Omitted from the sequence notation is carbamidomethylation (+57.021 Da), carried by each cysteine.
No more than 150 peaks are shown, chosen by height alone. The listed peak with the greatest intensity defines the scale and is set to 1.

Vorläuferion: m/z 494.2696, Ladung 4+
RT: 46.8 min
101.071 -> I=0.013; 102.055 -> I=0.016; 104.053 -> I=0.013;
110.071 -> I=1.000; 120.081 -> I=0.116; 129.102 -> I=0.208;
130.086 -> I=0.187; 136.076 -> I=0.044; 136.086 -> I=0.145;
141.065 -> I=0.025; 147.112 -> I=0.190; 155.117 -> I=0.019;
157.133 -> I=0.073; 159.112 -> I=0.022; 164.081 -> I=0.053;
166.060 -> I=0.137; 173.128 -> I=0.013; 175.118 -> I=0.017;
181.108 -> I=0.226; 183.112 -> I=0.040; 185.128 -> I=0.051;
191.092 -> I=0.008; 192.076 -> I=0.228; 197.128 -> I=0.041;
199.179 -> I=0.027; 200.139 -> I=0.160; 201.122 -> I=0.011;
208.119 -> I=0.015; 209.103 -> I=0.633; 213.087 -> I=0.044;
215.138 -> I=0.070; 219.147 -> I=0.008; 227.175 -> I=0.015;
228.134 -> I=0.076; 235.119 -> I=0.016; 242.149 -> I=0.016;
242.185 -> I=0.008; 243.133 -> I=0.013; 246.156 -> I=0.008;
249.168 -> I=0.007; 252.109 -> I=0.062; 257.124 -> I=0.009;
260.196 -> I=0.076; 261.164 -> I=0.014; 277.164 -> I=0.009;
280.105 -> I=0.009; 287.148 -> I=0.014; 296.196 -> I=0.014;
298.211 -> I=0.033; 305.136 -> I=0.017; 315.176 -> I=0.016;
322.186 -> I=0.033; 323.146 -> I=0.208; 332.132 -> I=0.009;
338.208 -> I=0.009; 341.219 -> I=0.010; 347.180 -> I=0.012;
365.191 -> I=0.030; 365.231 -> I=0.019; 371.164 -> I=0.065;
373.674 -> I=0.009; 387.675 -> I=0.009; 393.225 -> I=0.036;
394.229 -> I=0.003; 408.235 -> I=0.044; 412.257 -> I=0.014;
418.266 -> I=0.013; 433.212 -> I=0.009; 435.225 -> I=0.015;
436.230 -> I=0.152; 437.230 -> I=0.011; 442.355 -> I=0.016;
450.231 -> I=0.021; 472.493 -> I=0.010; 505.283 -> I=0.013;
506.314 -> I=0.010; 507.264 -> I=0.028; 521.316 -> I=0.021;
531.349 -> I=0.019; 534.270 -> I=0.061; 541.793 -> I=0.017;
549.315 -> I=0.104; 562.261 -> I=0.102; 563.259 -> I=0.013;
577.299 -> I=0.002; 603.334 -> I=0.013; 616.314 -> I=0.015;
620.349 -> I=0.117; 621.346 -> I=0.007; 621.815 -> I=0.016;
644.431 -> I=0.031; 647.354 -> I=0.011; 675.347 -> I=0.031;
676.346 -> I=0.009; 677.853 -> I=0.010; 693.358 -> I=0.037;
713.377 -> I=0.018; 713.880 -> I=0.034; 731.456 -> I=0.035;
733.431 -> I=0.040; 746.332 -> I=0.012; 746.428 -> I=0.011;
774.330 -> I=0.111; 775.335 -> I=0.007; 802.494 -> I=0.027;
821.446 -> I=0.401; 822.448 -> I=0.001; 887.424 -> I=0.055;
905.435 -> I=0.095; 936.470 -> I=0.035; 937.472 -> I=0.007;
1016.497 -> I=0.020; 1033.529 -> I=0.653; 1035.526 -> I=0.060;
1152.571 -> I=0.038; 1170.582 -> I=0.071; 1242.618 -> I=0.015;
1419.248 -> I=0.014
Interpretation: AHNLIAIAHPDFREELK
Match confidence: very strong, 99%
Runners-up: none found
Modified residues: none
Cleavages seen: 12 of 16
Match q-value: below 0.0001
Order not fixed by the main ion series: A1-H2, F12-E15
Annotated peaks:
- 102.055: immonium E
- 110.071: immonium H
- 120.081: immonium F
- 129.102: y1-H2O
- 130.086: y1-NH3
- 147.112: y1
- 157.133: IA-CO internal
- 181.108: a2
- 185.128: IA internal
- 191.092: b2-H2O
- 199.179: LI-CO internal
- 200.139: NL-CO internal
- 209.103: b2
- 213.087: PD internal
- 215.138: EL-CO internal
- 227.175: LI internal
- 228.134: NL internal
- 235.119: HP internal
- 242.185: y2-H2O
- 243.133: EL internal
- 252.109: HN internal
- 260.196: y2
- 298.211: LIA internal
- 305.136: b3-H2O
- 322.186: IAH internal
- 323.146: b3
- 341.219: NLI internal
- 365.191: HNL internal
- 393.225: AIAH internal
- 394.229: AIAH internal M+1
- 408.235: a4
- 412.257: NLIA internal
- 436.230: b4
- 437.230: b4 M+1
- 521.316: a5
- 549.315: b5
- 562.261: FREE internal
- 563.259: FREE internal M+1
- 577.299: b11++
- 620.349: b6
- 677.853: y11++
- 713.377: y12++
- 733.431: b7
- 821.446: y6
- 822.448: y6 M+1
- 936.470: y7
- 937.472: y7 M+1
- 1016.497: y8-NH3
- 1033.529: y8
- 1152.571: y9-H2O
- 1170.582: y9

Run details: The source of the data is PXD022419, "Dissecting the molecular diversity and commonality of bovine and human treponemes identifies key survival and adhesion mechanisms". The protease used was trypsin. Source instrument: Q Exactive.